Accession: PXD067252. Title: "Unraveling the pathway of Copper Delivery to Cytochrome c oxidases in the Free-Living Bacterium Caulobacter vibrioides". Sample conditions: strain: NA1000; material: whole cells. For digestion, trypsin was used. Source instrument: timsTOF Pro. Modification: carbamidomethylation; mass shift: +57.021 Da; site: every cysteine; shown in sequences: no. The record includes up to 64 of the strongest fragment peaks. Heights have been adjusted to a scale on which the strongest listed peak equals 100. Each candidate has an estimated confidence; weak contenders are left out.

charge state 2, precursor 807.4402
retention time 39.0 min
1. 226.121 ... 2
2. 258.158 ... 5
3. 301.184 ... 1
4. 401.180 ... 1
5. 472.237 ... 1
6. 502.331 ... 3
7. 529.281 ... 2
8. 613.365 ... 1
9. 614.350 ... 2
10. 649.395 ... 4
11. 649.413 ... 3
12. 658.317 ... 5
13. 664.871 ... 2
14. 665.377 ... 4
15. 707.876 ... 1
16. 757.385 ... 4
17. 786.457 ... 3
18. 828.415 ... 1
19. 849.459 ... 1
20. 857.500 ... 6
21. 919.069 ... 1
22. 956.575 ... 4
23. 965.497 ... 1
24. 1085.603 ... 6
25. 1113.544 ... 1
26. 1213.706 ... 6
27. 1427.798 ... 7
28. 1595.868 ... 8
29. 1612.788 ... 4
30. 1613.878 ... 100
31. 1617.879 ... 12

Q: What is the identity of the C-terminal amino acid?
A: Arginine (R).

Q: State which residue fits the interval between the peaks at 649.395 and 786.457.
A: They sit 137.062 apart, and that matches histidine (H) (residue mass 137.059).

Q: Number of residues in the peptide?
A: Its length is 13 residues.

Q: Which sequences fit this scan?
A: WVDKEVAHFLTLR
Chance of being right: 0.99

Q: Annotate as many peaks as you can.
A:
  1613.878 precursor
  1427.798 y12
  857.500 y7
  1213.706 y10
  1085.603 y9
  658.317 b5
  258.158 a2
  757.385 b6
  956.575 y8
  649.395 y5
  665.377 y11++ M+1
  502.331 y4
  786.457 y6
  664.871 y11++
  529.281 b4
  401.180 b3
  965.497 b8
  472.237 internal VDKE
  828.415 b7

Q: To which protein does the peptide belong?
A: Tetratricopeptide repeat family protein (CCNA_01479, A0A0H3C7F9), residues 92 to 104.

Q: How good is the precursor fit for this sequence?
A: A theoretical m/z of 807.4436 puts the error at -4.2 ppm.

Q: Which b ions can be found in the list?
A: b3, b4, b5, b6, b7 and b8.